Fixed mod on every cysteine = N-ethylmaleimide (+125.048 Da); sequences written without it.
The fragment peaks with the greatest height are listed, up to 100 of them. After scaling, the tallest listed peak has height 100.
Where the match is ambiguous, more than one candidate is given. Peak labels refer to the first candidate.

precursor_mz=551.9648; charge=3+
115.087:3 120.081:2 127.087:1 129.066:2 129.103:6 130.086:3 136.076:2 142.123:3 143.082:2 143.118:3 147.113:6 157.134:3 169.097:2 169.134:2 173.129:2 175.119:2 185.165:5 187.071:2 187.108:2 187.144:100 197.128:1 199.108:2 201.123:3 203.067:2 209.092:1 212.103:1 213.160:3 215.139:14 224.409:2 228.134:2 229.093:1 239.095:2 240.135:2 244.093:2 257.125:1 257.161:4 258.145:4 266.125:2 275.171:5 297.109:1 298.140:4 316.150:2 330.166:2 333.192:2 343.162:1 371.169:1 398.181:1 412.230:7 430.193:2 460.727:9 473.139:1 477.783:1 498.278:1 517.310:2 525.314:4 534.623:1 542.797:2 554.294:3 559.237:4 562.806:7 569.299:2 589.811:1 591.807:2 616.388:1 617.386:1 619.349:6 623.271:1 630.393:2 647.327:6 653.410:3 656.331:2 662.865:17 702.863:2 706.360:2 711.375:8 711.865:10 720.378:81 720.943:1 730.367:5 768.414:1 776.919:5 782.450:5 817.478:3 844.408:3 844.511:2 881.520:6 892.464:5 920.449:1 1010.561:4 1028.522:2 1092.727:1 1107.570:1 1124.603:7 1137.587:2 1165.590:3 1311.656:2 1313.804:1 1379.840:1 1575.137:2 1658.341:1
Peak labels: a2+ 187.144; y12++ 720.378; y11++ 662.865; b2+ 215.139; y12-NH3++ 711.865; y12-H2O++ 711.375; y3+ 412.230; y9++ 562.806; y9+ 1124.603; y1-H2O+ 129.103; y10++ 619.349; y1+ 147.113; y7+ 881.520; y13++ 776.919; y2+ 275.171; y6+ 782.450; y2-NH3+ 258.145; y4+ 525.314; y8+ 1010.561; y2-H2O+ 257.161; IDS-H2O internal 298.140; y5+ 653.410; y9-NH3++ 554.294; SL internal 201.123; y1-NH3+ 130.086; b3+ 330.166; LN internal 228.134; DS internal 203.067; NE internal 244.093; IDS internal 316.150; HQ internal 266.125; DSLN internal 430.193; SL-CO internal 173.129; b2-H2O+ 197.128; y13-NH3++ 768.414; y9-NH3+ 1107.570; NEV internal 343.162
Possible peptides:
#1 TIDSLNEVEKLHQK	0.99
PTMs: none
Calculated monoisotopic mass: 1652.8733 Da
Error: -0.5 ppm
Intensity explained: 71%
Cleavages seen: 13 of 13
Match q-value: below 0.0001
From protein: 26S proteasome non-ATPase regulatory subunit 1 (Rpn2, Q9V3P6)
Organism: Drosophila melanogaster
Residues whose order the peaks leave open: none
Likely also present: AANNPNWWK (2+, m/z 550.77): b2+ 143.082; b3+ 257.125; y2+ 333.192; b4+ 371.169; y5+ 730.367; y6+ 844.408

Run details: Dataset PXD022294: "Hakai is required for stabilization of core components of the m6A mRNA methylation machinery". Sample source (organism): Drosophila melanogaster. enzyme=trypsin. Peptides were fragmented with HCD and the spectra were recorded on Q Exactive Plus.